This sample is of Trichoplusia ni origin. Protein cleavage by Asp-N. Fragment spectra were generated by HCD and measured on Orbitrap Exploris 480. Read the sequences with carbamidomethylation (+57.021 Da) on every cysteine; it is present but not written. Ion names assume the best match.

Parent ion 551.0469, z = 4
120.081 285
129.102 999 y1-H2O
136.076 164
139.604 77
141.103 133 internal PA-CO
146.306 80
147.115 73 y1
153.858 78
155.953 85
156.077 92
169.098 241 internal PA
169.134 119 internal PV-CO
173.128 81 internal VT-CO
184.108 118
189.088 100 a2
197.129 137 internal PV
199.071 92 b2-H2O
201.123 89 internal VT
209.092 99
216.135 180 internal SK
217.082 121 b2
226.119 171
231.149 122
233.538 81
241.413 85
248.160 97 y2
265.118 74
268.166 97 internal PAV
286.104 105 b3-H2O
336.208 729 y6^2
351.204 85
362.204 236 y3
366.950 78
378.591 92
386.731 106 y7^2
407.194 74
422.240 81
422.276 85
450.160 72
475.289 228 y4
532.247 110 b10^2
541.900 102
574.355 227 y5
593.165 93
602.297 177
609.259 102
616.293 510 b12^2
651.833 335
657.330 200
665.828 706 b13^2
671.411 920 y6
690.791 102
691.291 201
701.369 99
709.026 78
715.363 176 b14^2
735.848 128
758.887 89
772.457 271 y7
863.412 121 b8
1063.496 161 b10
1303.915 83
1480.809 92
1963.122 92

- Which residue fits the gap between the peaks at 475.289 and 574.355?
  They sit 99.066 apart, and that matches valine (V) (residue mass 99.068).

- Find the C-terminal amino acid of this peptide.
  The residue is lysine (K).

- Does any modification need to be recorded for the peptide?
  Negative.

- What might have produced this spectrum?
  DTSKSESKAEPAVVTPVLNTK
Conf.: 0.99

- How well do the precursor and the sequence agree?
  The error is -0.1 ppm relative to the theoretical m/z of 551.0469.

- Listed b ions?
  b2, b8, b10, b12, b13 and b14.